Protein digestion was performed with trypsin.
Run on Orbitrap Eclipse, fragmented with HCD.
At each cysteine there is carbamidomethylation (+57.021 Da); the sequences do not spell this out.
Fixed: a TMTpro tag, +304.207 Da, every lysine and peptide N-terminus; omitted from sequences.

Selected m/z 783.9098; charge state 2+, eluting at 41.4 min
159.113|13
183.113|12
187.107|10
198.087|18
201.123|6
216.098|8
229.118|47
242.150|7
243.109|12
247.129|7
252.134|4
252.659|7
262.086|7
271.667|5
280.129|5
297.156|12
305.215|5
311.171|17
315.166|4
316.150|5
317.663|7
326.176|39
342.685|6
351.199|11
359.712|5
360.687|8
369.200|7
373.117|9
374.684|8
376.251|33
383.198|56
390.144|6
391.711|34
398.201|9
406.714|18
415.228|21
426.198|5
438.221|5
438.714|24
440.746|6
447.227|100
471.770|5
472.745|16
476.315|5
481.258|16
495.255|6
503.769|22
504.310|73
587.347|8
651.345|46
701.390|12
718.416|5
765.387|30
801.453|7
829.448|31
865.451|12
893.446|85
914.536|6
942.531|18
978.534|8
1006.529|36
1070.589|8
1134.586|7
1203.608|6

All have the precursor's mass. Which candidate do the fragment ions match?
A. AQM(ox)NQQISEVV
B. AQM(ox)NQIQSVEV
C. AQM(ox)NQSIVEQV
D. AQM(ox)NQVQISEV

Best fit: B

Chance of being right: 99%
Labelled peaks: 893.446: b5 | 504.310: b2 | 229.118: y2-H2O | 651.345: b3 | 1006.529: b6 | 376.251: b1 | 829.448: b5-CH4SO | 765.387: b4 | 942.531: b6-CH4SO | 865.451: a5 | 297.156: int QSV-H2O | 701.390: b4-CH4SO | 978.534: a6 | 587.347: b3-CH4SO | 1070.589: b7-CH4SO | 1134.586: b7 | 247.129: y2 | 390.144: int QM(ox)N | 1203.608: b8-H2O | 305.215: whole tag | 476.315: a2 | 316.150: int SVE | 315.166: int QSV